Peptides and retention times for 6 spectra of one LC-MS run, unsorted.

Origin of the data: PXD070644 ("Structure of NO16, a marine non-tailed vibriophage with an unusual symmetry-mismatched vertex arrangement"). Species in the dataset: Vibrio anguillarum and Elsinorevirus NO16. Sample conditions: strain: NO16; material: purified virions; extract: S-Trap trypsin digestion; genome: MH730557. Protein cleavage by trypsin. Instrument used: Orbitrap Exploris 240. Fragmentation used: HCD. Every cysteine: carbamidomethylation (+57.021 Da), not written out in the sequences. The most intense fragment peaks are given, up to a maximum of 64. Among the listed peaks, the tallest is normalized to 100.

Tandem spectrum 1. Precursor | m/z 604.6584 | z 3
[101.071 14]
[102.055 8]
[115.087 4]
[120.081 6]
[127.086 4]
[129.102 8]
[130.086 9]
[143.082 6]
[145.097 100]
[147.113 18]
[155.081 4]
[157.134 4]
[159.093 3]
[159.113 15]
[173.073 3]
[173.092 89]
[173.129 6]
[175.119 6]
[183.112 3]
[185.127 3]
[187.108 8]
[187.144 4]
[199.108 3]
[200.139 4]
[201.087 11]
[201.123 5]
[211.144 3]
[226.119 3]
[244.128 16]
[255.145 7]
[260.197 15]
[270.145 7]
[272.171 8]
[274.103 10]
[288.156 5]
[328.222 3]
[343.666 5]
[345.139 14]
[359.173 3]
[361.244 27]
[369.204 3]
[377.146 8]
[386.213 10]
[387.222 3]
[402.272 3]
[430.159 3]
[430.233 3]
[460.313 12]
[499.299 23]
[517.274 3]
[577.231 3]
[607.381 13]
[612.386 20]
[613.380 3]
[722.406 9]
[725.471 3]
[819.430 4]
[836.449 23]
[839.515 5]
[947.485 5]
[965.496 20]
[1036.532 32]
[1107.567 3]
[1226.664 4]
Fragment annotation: 101.071 [imm(Q)]; 102.055 [imm(E)]; 159.113 [a2]; 175.119 [y1]; 187.108 [b2]; 255.145 [y2-17]; 270.145 [b3-18]; 272.171 [y2]; 288.156 [b3]; 386.213 [y3]; 387.222 [b4]; 499.299 [y4]; 612.386 [y5]; 725.471 [y6]; 839.515 [y7]; 1226.664 [y12]
Top hit: SVTVAQGGGSENLLINPR, 0.99
Eluted at 47.4 min

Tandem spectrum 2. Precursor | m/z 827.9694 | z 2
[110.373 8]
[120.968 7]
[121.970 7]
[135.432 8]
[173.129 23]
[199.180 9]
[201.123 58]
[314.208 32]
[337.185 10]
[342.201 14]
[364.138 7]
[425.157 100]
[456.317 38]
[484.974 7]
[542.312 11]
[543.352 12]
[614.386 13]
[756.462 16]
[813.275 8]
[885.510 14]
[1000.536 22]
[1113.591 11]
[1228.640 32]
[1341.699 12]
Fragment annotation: 173.129 [a2]; 201.123 [b2]; 314.208 [b3]; 342.201 [int(LID)]; 456.317 [y4]; 542.312 [b5]; 543.352 [y5]; 614.386 [y6]; 756.462 [y8]; 885.510 [y9]; 1000.536 [y10]; 1228.640 [y12]; 1341.699 [y13]
Top hit: SLLIDIDEAAASPVLK, 0.99
Eluted at 48.9 min

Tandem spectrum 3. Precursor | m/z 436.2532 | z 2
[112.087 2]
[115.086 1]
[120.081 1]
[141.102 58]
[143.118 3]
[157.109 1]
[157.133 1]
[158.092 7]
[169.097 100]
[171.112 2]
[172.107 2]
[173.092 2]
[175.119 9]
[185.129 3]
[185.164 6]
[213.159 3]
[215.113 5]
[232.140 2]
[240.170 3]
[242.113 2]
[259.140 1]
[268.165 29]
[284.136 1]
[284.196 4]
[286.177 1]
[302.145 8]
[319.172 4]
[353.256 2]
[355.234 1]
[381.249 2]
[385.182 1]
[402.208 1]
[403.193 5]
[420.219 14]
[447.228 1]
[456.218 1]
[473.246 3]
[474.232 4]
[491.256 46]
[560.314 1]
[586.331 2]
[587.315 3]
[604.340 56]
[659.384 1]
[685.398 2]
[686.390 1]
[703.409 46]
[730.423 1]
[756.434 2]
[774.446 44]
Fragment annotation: 112.087 [imm(R-17)]; 141.102 [a2]; 143.118 [int(AV-28)]; 157.109 [y1-18]; 157.133 [int(IA-28)]; 158.092 [y1-17]; 169.097 [b2]; 171.112 [int(AV)]; 173.092 [int(AT)]; 175.119 [y1]; 185.129 [int(IA)]; 185.164 [int(VI-28)]; 213.159 [int(VI)]; 215.113 [y2-17]; 232.140 [y2]; 240.170 [a3]; 268.165 [b3]; 284.196 [int(AVI)]; 286.177 [int(IAT)]; 302.145 [y3-17]; 319.172 [y3]; 353.256 [a4]; 355.234 [int(AVIA)]; 381.249 [b4]; 402.208 [y4-18]; 403.193 [y4-17]; 420.219 [y4]; 473.246 [y5-18]; 474.232 [y5-17]; 491.256 [y5]; 586.331 [y6-18]; 587.315 [y6-17]; 604.340 [y6]; 685.398 [y7-18]; 703.409 [y7]; 756.434 [y8-18]; 774.446 [y8]
Top hit: PAVIATSGR, 0.99
Eluted at 46.2 min

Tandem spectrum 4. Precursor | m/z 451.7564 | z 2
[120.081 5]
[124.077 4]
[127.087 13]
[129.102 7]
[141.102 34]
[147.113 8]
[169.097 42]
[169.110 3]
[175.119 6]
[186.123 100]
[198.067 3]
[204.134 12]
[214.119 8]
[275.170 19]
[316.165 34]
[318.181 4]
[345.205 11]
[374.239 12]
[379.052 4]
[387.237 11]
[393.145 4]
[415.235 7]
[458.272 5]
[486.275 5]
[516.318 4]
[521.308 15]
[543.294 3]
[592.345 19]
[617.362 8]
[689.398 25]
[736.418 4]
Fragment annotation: 120.081 [imm(F)]; 129.102 [y1-18]; 141.102 [int(PA-28)]; 147.113 [y1]; 169.097 [int(PA)]; 186.123 [a2]; 204.134 [y2]; 214.119 [b2]; 275.170 [y3]; 316.165 [int(PAF)]; 318.181 [int(AFV)]; 345.205 [y7(2+)]; 374.239 [y4]; 415.235 [int(VPAF)]; 521.308 [y5]; 543.294 [int(PAFVAG)]; 592.345 [y6]; 689.398 [y7]
Top hit: NVPAFVAGK, 0.99
Eluted at 47.5 min

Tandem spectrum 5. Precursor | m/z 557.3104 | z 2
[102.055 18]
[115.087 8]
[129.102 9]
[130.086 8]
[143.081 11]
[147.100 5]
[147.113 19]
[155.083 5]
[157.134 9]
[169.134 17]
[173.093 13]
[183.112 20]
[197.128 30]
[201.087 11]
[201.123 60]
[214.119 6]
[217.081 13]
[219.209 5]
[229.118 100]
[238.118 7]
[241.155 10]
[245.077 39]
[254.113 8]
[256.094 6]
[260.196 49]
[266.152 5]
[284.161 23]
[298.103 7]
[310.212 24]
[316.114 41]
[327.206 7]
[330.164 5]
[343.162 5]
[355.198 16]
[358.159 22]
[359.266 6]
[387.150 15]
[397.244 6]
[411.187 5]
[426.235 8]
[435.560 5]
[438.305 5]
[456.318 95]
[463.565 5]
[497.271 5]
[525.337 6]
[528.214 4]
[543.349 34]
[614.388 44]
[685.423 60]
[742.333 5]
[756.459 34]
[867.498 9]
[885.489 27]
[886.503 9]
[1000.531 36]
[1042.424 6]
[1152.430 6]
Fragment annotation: 102.055 [imm(E)]; 115.087 [int(AA-28)]; 129.102 [y1-18]; 130.086 [y1-17]; 143.081 [int(AA)]; 147.113 [y1]; 169.134 [int(PV-28)]; 173.093 [int(EA-28)]; 197.128 [int(PV)]; 201.087 [int(EA)]; 201.123 [a2]; 214.119 [int(AAA)]; 217.081 [int(DE-28)]; 229.118 [b2]; 245.077 [int(DE)]; 260.196 [y2]; 284.161 [int(SPV)]; 298.103 [int(DEA-18)]; 310.212 [int(PVL)]; 316.114 [int(DEA)]; 330.164 [a3]; 343.162 [int(EAAA)]; 355.198 [int(ASPV)]; 358.159 [b3]; 359.266 [y3]; 387.150 [int(DEAA)]; 397.244 [int(SPVL)]; 411.187 [b4-18]; 438.305 [y4-18]; 456.318 [y4]; 525.337 [y5-18]; 543.349 [y5]; 614.388 [y6]; 685.423 [y7]; 756.459 [y8]; 867.498 [y9-18]; 1000.531 [y10]
Top hit: IDEAAASPVLK, 0.99
Eluted at 40.0 min

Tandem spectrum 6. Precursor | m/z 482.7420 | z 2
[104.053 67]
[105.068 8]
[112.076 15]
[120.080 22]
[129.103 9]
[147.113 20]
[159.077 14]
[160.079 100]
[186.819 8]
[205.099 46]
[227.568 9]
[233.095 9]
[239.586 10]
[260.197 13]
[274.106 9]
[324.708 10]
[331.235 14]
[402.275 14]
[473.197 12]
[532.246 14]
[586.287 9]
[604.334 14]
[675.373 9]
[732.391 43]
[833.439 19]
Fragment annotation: 104.053 [imm(M)]; 129.103 [y1-18]; 147.113 [y1]; 159.077 [int(TG)]; 205.099 [a2]; 233.095 [b2]; 260.197 [y2]; 274.106 [int(ASD)]; 331.235 [y3]; 402.275 [y4]; 604.334 [y6]; 675.373 [y7]; 732.391 [y8]; 833.439 [y9]
Top hit: MTGASDAAIK, 0.99
Eluted at 29.1 min